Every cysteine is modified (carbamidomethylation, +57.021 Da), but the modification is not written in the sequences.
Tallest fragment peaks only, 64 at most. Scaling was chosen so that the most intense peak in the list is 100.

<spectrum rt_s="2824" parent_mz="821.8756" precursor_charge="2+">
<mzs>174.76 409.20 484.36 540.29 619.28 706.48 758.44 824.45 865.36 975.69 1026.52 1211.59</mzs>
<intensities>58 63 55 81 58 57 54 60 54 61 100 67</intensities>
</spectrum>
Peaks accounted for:
y4: 540.29
y7: 824.45
y9: 1026.52
y11: 1211.59
Rank 1: GMGDAGQAMNVAHQQK - probable, 90%
Monoisotopic mass: 1641.7352 Da
Intensity explained: 40%
Cleavages seen: 4 of 15
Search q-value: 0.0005
Protein's organism: Cupriavidus metallidurans
Neutral mass: 1641.737 Da

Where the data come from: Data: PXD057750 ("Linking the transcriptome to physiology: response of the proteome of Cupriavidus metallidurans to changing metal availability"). The sample under study is from Cupriavidus metallidurans CH34. Sample conditions: medium: Tris-buffered mineral salt medium with sodium gluconate. The digestion used trypsin. Instrument: Orbitrap Exploris 480; fragmentation: HCD.